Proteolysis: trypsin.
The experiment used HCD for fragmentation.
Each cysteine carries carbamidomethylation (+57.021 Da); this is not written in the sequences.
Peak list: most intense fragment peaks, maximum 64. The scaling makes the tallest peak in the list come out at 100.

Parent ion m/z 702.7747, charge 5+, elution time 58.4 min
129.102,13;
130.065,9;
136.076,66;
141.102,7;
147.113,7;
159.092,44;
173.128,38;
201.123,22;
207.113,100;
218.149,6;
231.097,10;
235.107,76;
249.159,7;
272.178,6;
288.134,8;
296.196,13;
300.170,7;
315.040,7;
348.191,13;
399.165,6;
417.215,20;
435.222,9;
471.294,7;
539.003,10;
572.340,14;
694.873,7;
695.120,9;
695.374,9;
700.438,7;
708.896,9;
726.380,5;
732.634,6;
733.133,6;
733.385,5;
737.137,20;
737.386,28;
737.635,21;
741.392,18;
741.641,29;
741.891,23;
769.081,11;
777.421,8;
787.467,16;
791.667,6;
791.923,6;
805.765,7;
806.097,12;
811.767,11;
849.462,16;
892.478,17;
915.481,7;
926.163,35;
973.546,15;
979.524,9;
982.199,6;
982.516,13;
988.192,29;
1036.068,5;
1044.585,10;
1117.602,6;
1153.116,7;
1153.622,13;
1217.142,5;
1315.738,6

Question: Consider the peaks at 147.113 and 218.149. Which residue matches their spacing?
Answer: The peaks are 71.036 apart, matching alanine (A) with residue mass 71.037.

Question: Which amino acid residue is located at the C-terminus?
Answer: Lysine, written K.

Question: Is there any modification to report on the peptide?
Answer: No, there is none to report.

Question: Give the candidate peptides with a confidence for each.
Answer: AYLSIWTELQAYIKEFHTTGLAWSKTGPVAK
Confidence: 0.99

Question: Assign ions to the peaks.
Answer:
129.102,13 y1-H2O;
130.065,9 ?;
136.076,66 Imm-Y;
141.102,7 ?;
147.113,7 y1;
159.092,44 Imm-W;
173.128,38 ?;
201.123,22 y2-NH3;
207.113,100 a2;
218.149,6 y2;
231.097,10 internal TE;
235.107,76 b2;
249.159,7 ?;
272.178,6 internal IW-CO;
288.134,8 internal WT;
296.196,13 ?;
300.170,7 internal IW;
315.040,7 ?;
348.191,13 b3;
399.165,6 ?;
417.215,20 b4-H2O;
435.222,9 b4;
471.294,7 y5;
539.003,10 ?;
572.340,14 y6;
694.873,7 ?;
695.120,9 ?;
695.374,9 ?;
700.438,7 y7;
708.896,9 y14(2+);
726.380,5 ?;
732.634,6 ?;
733.133,6 ?;
733.385,5 ?;
737.137,20 ?;
737.386,28 ?;
737.635,21 ?;
741.392,18 ?;
741.641,29 ?;
741.891,23 ?;
769.081,11 y21(3+);
777.421,8 y15(2+);
787.467,16 y8;
791.667,6 ?;
791.923,6 ?;
805.765,7 ?;
806.097,12 ?;
811.767,11 y22(3+);
849.462,16 y23(3+);
892.478,17 y24(3+);
915.481,7 y17(2+);
926.163,35 y25(3+);
973.546,15 y9;
979.524,9 y18(2+);
982.199,6 ?;
982.516,13 ?;
988.192,29 y26(3+);
1036.068,5 y19(2+);
1044.585,10 y10;
1117.602,6 y20(2+);
1153.116,7 y21(2+);
1153.622,13 y21(2+)+i;
1217.142,5 y22(2+);
1315.738,6 y13

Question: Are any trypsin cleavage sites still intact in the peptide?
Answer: 2 (after K14 and K25).

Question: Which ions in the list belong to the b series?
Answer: b2, b3 and b4.